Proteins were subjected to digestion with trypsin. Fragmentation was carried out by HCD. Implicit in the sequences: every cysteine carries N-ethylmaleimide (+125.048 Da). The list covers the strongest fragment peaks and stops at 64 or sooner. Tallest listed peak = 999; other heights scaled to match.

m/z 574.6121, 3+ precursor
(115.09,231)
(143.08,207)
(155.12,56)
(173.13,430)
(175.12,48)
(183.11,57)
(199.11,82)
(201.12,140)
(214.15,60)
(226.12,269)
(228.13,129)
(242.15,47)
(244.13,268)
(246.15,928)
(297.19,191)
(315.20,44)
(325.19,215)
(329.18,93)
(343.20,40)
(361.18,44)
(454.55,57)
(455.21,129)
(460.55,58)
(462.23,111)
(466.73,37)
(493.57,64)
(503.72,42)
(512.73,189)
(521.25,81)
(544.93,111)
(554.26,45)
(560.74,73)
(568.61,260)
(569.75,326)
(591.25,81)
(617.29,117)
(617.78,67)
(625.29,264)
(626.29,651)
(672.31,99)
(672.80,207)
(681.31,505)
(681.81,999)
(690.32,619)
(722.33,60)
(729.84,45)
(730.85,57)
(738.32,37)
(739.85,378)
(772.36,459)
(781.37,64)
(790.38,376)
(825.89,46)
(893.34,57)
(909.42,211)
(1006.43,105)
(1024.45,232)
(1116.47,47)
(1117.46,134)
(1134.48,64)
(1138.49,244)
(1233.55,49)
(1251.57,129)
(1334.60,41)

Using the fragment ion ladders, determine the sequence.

Charge 3+ and m/z 574.6121 put the neutral mass of the precursor at 1720.814 Da.

y ions in order from the C-terminus, measured from water plus a proton (19.018):
y1 175.12: +156.10 = R
y2 246.15: +71.03 = A
y3 361.18: +115.03 = D
y4 462.23: +101.05 = T
y5 625.29: +163.06 = Y
y6 772.36: +147.07 = F
y7 909.42: +137.06 = H
y8 1024.45: +115.03 = a mass that would fit D
y9 1138.49: +114.04 = N
y10 1251.57: +113.08 = L/I
The last y ion falls 470.25 short of MH+, which corresponds to a gap (residues unknown)

We read the b series from the N-terminus, starting from a proton (1.007):
b2 143.08: +142.07 = a mass that would fit A + A
b3 244.13: +101.05 = T
b4 343.20: +99.07 = V

b 343.20 plus y 1251.57 differs from the neutral mass plus two protons by 128.06 = Q

Together the steps give <gap 142.07>TVQLN<gap 115.03>HFYTDAR, with each open stretch written as its mass. Mass does not tell L from I, so L stands for either.

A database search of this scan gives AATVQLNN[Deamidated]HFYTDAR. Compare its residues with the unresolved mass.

AA weighs 142.074, for the gap of 142.07.
N[Deamidated] weighs 115.027, for the gap of 115.03.
Peptide mass: 1720.817 Da (calculated).

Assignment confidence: 0.98
What each peak is:
mz,ion
175.12,y1
246.15,y2
361.18,y3
462.23,y4
625.29,y5
772.36,y6
909.42,y7
455.21,y7²⁺
1024.45,y8
512.73,y8²⁺
1138.49,y9
569.75,y9²⁺
1251.57,y10
626.29,y10²⁺
690.32,y11²⁺
739.85,y12²⁺
493.57,y12³⁺
790.38,y13²⁺
825.89,y14²⁺
143.08,b2
244.13,b3
343.20,b4
1006.43,y8-H2O
503.72,y8-H2O²⁺
560.74,y9-H2O²⁺
1233.55,y10-H2O
617.29,y10-H2O²⁺
617.78,y10-NH3²⁺
681.31,y11-H2O²⁺
681.81,y11-NH3²⁺
730.85,y12-H2O²⁺
781.37,y13-H2O²⁺
226.12,b3-H2O
325.19,b4-H2O
466.73,b9-H2O²⁺
729.84,b13-H2O²⁺
115.09,a2
315.20,a4
568.61,precursor-H2O³⁺
173.13,int TV-CO
183.11,int TV-H2O
201.12,int TV
214.15,int QL-CO
228.13,int VQ
242.15,int QL
329.18,int TVQ